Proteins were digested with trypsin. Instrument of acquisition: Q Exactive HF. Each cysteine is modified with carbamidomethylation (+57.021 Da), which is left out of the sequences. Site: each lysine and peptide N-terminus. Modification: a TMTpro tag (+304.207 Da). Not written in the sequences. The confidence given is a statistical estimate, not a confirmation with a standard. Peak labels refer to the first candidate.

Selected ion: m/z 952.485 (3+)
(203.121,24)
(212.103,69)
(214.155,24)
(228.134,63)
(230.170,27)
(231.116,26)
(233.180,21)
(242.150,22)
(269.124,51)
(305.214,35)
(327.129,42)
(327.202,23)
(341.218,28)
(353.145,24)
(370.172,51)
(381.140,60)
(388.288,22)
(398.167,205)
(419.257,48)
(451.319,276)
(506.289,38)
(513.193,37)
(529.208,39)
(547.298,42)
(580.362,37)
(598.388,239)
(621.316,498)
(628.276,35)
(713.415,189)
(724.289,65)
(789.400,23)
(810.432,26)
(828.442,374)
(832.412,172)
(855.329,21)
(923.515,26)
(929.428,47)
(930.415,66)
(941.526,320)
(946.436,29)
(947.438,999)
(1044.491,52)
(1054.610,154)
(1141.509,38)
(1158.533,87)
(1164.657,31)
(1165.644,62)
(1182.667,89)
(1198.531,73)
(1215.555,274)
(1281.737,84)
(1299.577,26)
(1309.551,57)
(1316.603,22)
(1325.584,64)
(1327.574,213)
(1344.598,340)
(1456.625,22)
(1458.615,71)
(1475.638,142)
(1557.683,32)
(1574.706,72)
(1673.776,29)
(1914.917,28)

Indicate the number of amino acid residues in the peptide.
Residue count: 20.

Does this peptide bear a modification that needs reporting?
No modifications to list.

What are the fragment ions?
y1 +K = 451.32, y2 +F = 598.39, y3 +D = 713.42, y4 +D = 828.44, y5 +L = 941.53, y6 +L = 1054.61, y7 +Q = 1182.67, y8 +V = 1281.74, b1 +N = 419.26, b2 +S = 506.29, b3 +D = 621.32, b5 +PN = 832.41, b6 +D = 947.44, b7 +P = 1044.49, b8 +N = 1158.53, b9 +G = 1215.56, b10 +E = 1344.60, b11 +M = 1475.64, b12 +V = 1574.71, b13 +V = 1673.78, b15 +QL = 1914.92, y4-H2O = 810.43, y5-H2O = 923.52, y7-H2O = 1164.66, y7-NH3 = 1165.64, b6-H2O = 929.43, b6-NH3 = 930.42, b8-NH3 = 1141.51, b9-NH3 = 1198.53, b10-NH3 = 1327.57, b11-NH3 = 1458.62, b12-NH3 = 1557.68, a10 = 1316.60, int. MV-CO = 203.12, int. PN = 212.10, int. QL-CO = 214.16, int. VQ = 228.13, int. MV = 231.12, int. QL = 242.15, int. PNG = 269.12, int. DPN = 327.13, int. VVQ = 327.20, int. VQL = 341.22, int. PNGE = 398.17, int. PNGEM = 529.21, int. PNGEMV = 628.28, tag ion = 305.21

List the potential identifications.
  NSDPNDPNGEMVVQLLDDFK: confident

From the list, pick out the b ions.
b1, b2, b3, b5, b6, b7, b8, b9, b10, b11, b12, b13 and b15.

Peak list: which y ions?
y1, y2, y3, y4, y5, y6, y7 and y8.

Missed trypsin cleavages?
Count: 0.

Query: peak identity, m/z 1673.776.
The peak at m/z 1673.776 comes from b13, that is, the first 13 residues (NSDPNDPNGEMVV), charge 1+.